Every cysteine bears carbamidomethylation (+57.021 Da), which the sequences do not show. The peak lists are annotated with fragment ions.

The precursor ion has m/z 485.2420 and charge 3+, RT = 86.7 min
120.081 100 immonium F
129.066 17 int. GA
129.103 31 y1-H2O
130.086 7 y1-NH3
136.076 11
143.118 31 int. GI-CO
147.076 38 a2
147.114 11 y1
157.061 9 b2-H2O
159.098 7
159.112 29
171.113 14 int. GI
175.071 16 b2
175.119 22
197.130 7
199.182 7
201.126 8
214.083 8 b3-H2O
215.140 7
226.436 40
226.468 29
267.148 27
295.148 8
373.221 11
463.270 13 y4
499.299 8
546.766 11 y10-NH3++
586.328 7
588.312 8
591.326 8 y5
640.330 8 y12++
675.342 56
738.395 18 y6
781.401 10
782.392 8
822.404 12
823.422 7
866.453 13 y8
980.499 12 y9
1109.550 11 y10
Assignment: SSGIENGAFQGMKK
Match confidence: 99%
Modified residues: none | Formula: C61H100N18O21S | Precursor error: +0.7 ppm | Explained intensity: 53% | Bond coverage: 8 of 13 | Source protein: Decorin (DCN, P07585) | Precursor neutral mass: 1452.704 Da

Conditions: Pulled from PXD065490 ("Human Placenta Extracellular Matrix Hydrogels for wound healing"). The biological material was derived from Homo sapiens. The sample: material: decellularized placental extracellular matrix. Proteins were proteolysed with trypsin. Instrument | Orbitrap Exploris 480.